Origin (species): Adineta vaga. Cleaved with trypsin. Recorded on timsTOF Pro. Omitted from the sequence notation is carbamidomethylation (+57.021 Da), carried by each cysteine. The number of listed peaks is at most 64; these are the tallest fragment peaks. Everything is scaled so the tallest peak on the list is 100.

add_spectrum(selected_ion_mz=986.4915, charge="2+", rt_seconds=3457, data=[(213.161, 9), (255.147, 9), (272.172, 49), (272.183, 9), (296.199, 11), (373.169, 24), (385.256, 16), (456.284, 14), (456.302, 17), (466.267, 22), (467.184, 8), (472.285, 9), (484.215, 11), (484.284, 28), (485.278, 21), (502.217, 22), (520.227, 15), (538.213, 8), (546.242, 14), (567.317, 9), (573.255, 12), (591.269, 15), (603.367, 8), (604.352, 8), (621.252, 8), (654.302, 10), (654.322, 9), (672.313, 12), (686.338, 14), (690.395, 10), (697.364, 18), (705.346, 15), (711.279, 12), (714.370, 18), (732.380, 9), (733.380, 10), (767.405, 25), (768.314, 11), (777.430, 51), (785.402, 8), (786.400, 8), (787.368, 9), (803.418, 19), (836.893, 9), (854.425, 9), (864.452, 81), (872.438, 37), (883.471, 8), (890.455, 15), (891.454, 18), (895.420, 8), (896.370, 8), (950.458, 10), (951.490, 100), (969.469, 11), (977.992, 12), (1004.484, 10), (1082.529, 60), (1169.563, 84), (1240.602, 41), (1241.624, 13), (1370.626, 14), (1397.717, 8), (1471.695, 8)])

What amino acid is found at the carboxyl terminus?
The residue is arginine (R).

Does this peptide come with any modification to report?
No, none.

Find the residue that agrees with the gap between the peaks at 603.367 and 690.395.
Observed difference: 87.028. Matching residue: serine (S). Residue mass: 87.032.

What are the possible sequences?
VLSTTTEASMSSSSFAIPR 99%

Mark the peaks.
* 272.172 = y2+ +PR
* 385.256 = y3+ +I
* 603.367 = y5+ +FA
* 690.395 = y6+ +S
* 777.430 = y7+ +S
* 864.452 = y8+ +S
* 951.490 = y9+ +S
* 1082.529 = y10+ +M
* 1169.563 = y11+ +S
* 1240.602 = y12+ +A
* 836.893 = y16++
* 213.161 = b2+ +VL
* 732.380 = b7+
* 803.418 = b8+ +A
* 890.455 = b9+ +S
* 255.147 = y2-NH3+
* 484.284 = b5-H2O+
* 714.370 = b7-H2O+
* 785.402 = b8-H2O+
* 872.438 = b9-H2O+
* 977.992 = p-NH3++
* 786.400 = b8-H2O+ M+1

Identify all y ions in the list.
y2, y3, y5, y6, y7, y8, y9, y10, y11, y12 and y16.

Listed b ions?
b2, b7, b8 and b9.

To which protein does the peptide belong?
Mucoidy inhibitor A (EDS130_LOCUS925, A0A815DTG5, Adineta ricciae), residues 383 to 401; it is shared, with other genes numbering 8.

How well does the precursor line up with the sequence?
Computed m/z 986.4882, giving +3.3 ppm error.